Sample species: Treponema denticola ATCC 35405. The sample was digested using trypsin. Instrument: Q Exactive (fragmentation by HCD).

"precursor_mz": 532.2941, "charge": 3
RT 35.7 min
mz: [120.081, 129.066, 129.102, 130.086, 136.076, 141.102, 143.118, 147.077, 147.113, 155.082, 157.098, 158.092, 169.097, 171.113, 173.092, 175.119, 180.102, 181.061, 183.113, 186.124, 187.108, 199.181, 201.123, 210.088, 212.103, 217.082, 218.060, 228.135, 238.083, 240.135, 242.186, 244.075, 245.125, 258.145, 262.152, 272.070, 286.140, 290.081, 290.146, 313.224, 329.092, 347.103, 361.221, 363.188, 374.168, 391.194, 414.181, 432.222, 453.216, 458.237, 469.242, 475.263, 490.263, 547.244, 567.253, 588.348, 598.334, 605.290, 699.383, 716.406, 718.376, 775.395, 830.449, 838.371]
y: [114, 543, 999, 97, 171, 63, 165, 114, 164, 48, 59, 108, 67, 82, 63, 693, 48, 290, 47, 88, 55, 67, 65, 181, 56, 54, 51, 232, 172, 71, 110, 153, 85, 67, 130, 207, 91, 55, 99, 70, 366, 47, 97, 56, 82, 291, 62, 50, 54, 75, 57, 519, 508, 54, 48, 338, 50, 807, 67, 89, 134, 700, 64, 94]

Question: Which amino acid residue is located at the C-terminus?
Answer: Residue: arginine (R).

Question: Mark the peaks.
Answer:
175.119 y1
262.152 y2
361.221 y3
475.263 y4
588.348 y5
716.406 y6
830.449 y7
242.186 b2
313.224 b3
158.092 y1-17
245.125 y2-17
458.237 y4-17
699.383 y6-17
567.253 int(PSGPNN)

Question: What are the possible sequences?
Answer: IKAPSGPNNQINVSR
Match probability: 0.99
Also possible: none
Looks chimeric with: EC[+57.0215]GLDVTDR (2+), giving b2 290.081, y2 290.146, b3 347.103, y3 391.194, y4 490.263, y5 605.290, y6 718.376, y7 775.395